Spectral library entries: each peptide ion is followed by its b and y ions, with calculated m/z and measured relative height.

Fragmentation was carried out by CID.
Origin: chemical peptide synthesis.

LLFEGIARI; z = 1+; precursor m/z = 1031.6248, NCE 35
529.346|22 y5
560.308|3 b5
658.388|1 y6
673.392|3 b6
744.429|2 b7
805.457|2 y7
900.530|16 b8
918.541|100 y8

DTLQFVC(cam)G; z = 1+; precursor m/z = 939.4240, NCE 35
458.225|2 b4
482.207|6 y4
605.293|21 b5
610.265|6 y5
704.361|100 b6
723.349|4 y6
864.392|52 b7

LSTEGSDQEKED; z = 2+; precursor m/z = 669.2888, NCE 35
201.123|3 b2
263.087|5 y2
302.171|2 b3
391.182|16 y3
425.675|2 y7^2
431.214|6 b4
454.186|2 y8^2
488.235|3 b5
518.707|3 y9^2
520.225|11 y4
538.249|1 b10^2
569.231|48 y10^2
575.267|6 b6
602.770|100 b11^2
612.747|21 y11^2
648.284|20 y5
690.294|12 b7
763.310|12 y6
818.353|5 b8
850.342|12 y7
907.364|54 y8
947.395|19 b9
1036.406|10 y9
1075.490|28 b10
1137.454|18 y10
1224.486|4 y11

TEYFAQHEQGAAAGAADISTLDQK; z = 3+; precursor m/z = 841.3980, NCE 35
275.171|6 y2
390.198|33 y3
394.161|2 b3
503.282|11 y4
531.277|4 y10^2
541.229|2 b4
559.788|2 y11^2
567.746|3 b9^2
595.307|6 y12^2
596.257|3 b10^2
604.330|38 y5
612.266|4 b5
630.825|3 y13^2
631.775|6 b11^2
666.344|3 y14^2
667.294|20 b12^2
691.362|58 y6
694.854|14 y15^2
702.813|41 b13^2
731.323|34 b14^2
740.325|4 b6
758.884|15 y16^2
766.842|61 b15^2
802.360|63 b16^2
804.446|23 y7
823.405|21 y17^2
859.874|30 b17^2
877.384|3 b7
891.935|2 y18^2
916.416|76 b18^2
919.473|48 y8
959.932|58 b19^2
990.510|46 y9
991.482|24 y20^2
1006.427|2 b8
1010.456|16 b20^2
1061.547|17 y10
1065.016|2 y21^2
1066.998|100 b21^2
1118.569|38 y11
1124.511|24 b22^2
1134.485|6 b9
1146.548|7 y22^2
1188.541|18 b23^2
1189.606|19 y12
1191.506|3 b10
1260.643|2 y13
1262.544|5 b11
1333.581|8 b12
1404.618|5 b13

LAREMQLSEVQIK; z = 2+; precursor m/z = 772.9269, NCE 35
260.197|14 y2
341.230|9 b3
352.203|1 y6^2
388.255|10 y3
408.745|3 y7^2
421.731|2 b7^2
465.247|4 b8^2
470.272|8 b4
487.324|33 y4
529.769|20 b9^2
538.294|9 y9^2
579.303|16 b10^2
601.313|11 b5
602.816|4 y10^2
616.366|12 y5
643.332|18 b11^2
680.866|7 y11^2
699.874|13 b12^2
703.398|25 y6
716.385|7 y12^2
729.371|40 b6
816.483|15 y7
842.455|47 b7
929.487|23 b8
944.541|7 y8
1058.530|100 b9
1075.582|7 y9
1157.598|66 b10
1204.624|8 y10
1285.657|80 b11
1398.741|41 b12

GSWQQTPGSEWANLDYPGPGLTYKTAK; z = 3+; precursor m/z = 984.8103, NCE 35
459.199|2 b4
489.785|1 y9^2
566.822|5 y11^2
587.257|2 b5
648.353|7 y12^2
688.305|6 b6
705.867|1 y13^2
762.409|2 y14^2
819.430|3 y15^2
842.379|1 b8
854.949|2 y16^2
929.411|1 b9
947.989|5 y17^2
1012.510|2 y18^2
1056.026|1 y19^2
1084.537|6 y20^2
1133.063|100 y21^2
1183.587|37 y22^2
1247.616|20 y23^2
1295.699|3 y12
1311.645|4 y24^2
1403.659|1 b26^2